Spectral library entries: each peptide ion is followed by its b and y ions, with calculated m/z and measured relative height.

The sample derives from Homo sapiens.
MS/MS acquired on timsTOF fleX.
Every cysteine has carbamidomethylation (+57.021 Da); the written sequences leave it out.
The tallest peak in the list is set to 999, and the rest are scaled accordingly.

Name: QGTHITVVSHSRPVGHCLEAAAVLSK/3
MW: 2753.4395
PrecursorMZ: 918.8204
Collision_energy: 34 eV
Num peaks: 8
424.194 655 b4
737.394 111 b7
923.495 255 b9
984.005 322 b18^2+
1059.068 999 y20^2+
1109.592 300 y21^2+
1204.616 477 b23^2+
1261.158 100 b24^2+

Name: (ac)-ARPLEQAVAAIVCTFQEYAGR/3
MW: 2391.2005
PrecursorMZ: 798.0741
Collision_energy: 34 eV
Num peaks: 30
232.140 532 y2
303.178 65 y3
404.719 381 b7^2+
454.253 589 b8^2+
466.241 453 y4
489.772 999 b9^2+
525.291 589 b10^2+
566.248 575 y9^2+
581.833 424 b11^2+
595.283 323 y5
609.336 388 b5
615.782 309 y10^2+
631.367 582 b12^2+
672.324 295 y11^2+
707.843 489 y12^2+
723.342 251 y6
737.394 417 b6
761.906 280 b14^2+
808.431 604 b7
870.410 273 y7
907.500 381 b8
963.991 388 b17^2+
971.458 187 y8
978.537 410 b9
1013.507 316 y18^2+
1049.574 309 b10
1131.489 251 y9
1162.658 453 b11
1230.557 86 y10
1261.726 201 b12

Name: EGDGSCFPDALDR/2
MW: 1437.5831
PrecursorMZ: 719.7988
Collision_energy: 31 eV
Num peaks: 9
403.230 934 y3
474.267 999 y4
589.294 739 y5
606.182 571 b6
686.347 545 y6
753.251 675 b7
833.415 753 y7
965.331 610 b9
993.446 506 y8

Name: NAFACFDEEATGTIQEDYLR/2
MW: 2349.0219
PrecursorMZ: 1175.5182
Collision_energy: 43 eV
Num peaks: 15
451.266 123 y3
566.293 438 y4
695.336 630 y5
711.292 684 b6
823.394 643 y6
826.319 465 b7
955.361 616 b8
1037.526 999 y8
1084.404 588 b9
1094.548 780 y9
1155.441 342 b10
1195.595 671 y10
1256.489 739 b11
1266.632 123 y11
1524.718 137 y13

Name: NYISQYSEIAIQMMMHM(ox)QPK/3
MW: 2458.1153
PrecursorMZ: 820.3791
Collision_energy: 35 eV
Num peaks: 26
244.166 374 y2
278.114 240 b2
391.198 139 b3
478.230 118 b4
525.224 289 y8^2+
589.253 192 y9^2+
606.288 144 b5
645.795 310 y10^2+
656.318 187 y5
681.313 299 y11^2+
737.856 128 y12^2+
769.352 155 b6
787.359 171 y6
802.377 230 y13^2+
845.893 267 y14^2+
918.399 219 y7
927.424 326 y15^2+
985.426 246 b8
991.454 374 y16^2+
1034.970 614 y17^2+
1049.440 256 y8
1091.512 999 y18^2+
1173.043 262 y19^2+
1177.499 262 y9
1290.583 48 y10
1361.620 96 y11

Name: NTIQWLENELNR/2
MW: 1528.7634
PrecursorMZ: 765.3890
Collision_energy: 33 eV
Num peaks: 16
289.162 114 y2
329.182 191 b3
402.246 159 y3
457.241 227 b4
531.289 176 y4
643.320 66 b5
645.331 188 y5
756.404 161 b6
774.374 999 y6
885.446 114 b7
887.458 227 y7
1073.537 568 y8
1128.532 138 b9
1201.596 117 y9
1241.616 105 b10
1314.680 105 y10